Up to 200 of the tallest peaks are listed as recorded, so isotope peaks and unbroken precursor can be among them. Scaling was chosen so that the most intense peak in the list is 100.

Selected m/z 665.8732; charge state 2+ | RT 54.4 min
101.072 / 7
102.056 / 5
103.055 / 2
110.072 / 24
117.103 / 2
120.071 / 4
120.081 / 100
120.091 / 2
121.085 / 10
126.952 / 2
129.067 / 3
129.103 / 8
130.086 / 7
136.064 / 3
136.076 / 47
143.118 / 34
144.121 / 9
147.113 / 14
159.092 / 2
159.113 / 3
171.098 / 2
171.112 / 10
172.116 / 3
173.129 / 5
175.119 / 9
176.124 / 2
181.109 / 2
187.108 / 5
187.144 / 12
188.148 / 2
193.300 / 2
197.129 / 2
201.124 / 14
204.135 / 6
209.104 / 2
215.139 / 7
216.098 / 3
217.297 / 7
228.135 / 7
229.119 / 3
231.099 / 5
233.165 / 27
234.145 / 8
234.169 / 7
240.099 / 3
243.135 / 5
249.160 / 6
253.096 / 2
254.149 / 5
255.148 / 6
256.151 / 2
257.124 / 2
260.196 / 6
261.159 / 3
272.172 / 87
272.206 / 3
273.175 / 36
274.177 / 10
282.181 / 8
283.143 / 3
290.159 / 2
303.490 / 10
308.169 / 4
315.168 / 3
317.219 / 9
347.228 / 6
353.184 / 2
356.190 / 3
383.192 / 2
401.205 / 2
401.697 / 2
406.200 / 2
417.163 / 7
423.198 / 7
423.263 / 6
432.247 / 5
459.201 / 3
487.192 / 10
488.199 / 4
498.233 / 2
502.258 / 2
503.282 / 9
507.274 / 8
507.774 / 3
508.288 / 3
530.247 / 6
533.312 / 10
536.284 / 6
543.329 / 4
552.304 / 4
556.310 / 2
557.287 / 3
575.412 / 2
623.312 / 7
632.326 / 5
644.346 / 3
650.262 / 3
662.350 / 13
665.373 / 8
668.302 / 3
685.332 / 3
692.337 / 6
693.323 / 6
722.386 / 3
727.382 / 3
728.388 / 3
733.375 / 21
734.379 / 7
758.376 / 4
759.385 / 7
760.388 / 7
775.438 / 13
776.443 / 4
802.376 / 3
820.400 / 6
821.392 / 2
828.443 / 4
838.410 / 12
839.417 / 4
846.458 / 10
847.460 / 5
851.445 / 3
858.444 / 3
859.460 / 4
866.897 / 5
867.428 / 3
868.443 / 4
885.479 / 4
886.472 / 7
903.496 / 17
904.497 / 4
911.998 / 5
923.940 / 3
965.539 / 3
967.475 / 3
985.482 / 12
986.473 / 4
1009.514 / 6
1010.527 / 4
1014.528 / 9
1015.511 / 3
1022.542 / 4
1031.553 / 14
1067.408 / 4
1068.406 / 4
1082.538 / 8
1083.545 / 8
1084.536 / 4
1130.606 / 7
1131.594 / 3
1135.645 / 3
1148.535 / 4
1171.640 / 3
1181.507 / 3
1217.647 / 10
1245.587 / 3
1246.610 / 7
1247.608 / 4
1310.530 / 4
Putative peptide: ISVQQIEWLSK
Confidence: firm, 99%
Modifications: none; Chemical formula: C61H99N15O18; Calculated monoisotopic mass: 1329.7293 Da; Matched intensity: 17%; Backbone bonds with an ion: 10 of 10; Protein: Ubiquitin conjugation factor E4 B (Ube4B, Q9VK44); Organism: Drosophila melanogaster; Observed mass: 1329.732 Da; Residues whose order the peaks leave open: none
Explained peaks:
101.07  imm Q
102.06  imm E
129.10  y1-H2O
130.09  y1-NH3
147.11  y1
159.09  imm W
173.13  a2
201.12  b2
234.15  y2
282.18  b3-H2O
347.23  y3
507.27  y8-H2O++
507.77  y8-H2O++ 13C
533.31  y4
556.31  b5
644.35  y5-H2O
662.35  y5
775.44  y6
776.44  y6 13C
885.48  y7-H2O
886.47  y7-NH3
903.50  y7
904.50  y7 13C
1014.53  y8-NH3
1031.55  y8
1217.65  y10

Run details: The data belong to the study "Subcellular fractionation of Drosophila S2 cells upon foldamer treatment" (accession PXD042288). Sample origin: Drosophila melanogaster. Experimental condition: material: cultured cells; medium: Schneider's Drosophila medium; time: 48 h. Proteins were digested with trypsin. Instrument = Q Exactive HF; fragmentation = HCD.